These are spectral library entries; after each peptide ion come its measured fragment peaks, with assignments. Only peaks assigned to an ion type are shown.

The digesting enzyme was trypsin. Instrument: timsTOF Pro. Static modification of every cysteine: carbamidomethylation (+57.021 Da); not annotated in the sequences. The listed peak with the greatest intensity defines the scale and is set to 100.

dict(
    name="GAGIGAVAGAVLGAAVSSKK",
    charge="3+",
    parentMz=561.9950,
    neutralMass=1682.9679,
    peak_mz=np.array([271.1730, 299.1690, 356.1950, 409.2180, 427.2330, 449.2750, 526.2880, 548.3360, 597.3320, 619.3780, 629.3820, 725.3850, 747.4280, 806.4460, 824.4460, 860.5190, 959.5890, 1030.6040, 1087.6360, 1158.6710, 1385.8020, 1498.8860]),
    height=np.array([7, 10, 7, 8, 27, 7, 19, 6, 12, 13, 12, 16, 93, 8, 16, 80, 64, 18, 44, 100, 66, 9]),
    label=["a4", "b4", "b5", "b6-H2O", "b6", "y4", "b7", "y5", "b8", "y6", "y14²⁺", "b10", "y8", "b11-H2O", "b11", "y9", "y10", "y11", "y12", "y13", "y16", "y17"]
)
Confidence in the match: very high

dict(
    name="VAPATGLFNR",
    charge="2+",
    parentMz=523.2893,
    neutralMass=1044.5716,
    peak_mz=np.array([389.7100, 436.2330, 438.2400, 532.2860, 606.3350, 707.3770, 760.4030, 778.4140, 875.4640, 946.5000]),
    height=np.array([8, 10, 12, 5, 54, 89, 17, 100, 91, 20]),
    label=["y7²⁺", "y3", "y8²⁺", "y4-NH3", "y5", "y6", "y7-H2O", "y7", "y8", "y9"]
)
Confidence in the match: very high

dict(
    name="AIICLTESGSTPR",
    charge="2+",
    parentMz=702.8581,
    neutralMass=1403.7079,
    peak_mz=np.array([255.1410, 430.2430, 458.2450, 517.2720, 554.2490, 604.3060, 610.7970, 654.3750, 733.3440, 816.3720, 834.3920, 888.4420, 927.4510, 929.4590, 947.4770, 1107.4990, 1202.5980, 1220.5740]),
    height=np.array([5, 10, 9, 18, 11, 41, 15, 6, 57, 5, 64, 4, 6, 10, 95, 100, 16, 51]),
    label=["y2-NH3", "a4", "b4", "y5", "y10²⁺", "y6", "y11²⁺", "b6-H2O", "y7", "y8-H2O", "y8", "b8", "b9-H2O", "y9-H2O", "y9", "y10", "y11-H2O", "y11"]
)
Confidence in the match: very high

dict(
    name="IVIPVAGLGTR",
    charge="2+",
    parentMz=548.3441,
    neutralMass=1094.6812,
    peak_mz=np.array([213.1610, 326.2430, 333.1890, 385.7280, 446.2720, 503.2850, 574.3250, 673.3970, 753.4230, 770.4460, 883.5210, 982.5890]),
    height=np.array([2, 3, 5, 10, 2, 8, 24, 16, 6, 100, 31, 13]),
    label=["b2", "b3", "y3", "y8²⁺", "y4", "y5", "y6", "y7", "y8-NH3", "y8", "y9", "y10"]
)
Confidence in the match: very high

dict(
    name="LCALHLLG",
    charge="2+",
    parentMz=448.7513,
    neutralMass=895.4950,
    peak_mz=np.array([274.1260, 298.1540, 322.1850, 345.1530, 354.6930, 364.2320, 435.2670, 439.2580, 458.2400, 482.2180, 552.3450, 567.3030, 577.2990, 595.2980, 623.3850, 708.3820, 783.4150]),
    height=np.array([8, 8, 41, 8, 5, 29, 16, 36, 31, 42, 25, 41, 6, 84, 12, 83, 100]),
    label=["b2", "b5²⁺", "internal ALH", "b3", "b6²⁺", "internal LHL", "internal ALHL", "y4", "b4", "internal CALH", "y5", "a5", "b5-H2O", "b5", "y6", "b6", "y7"]
)
Confidence in the match: very high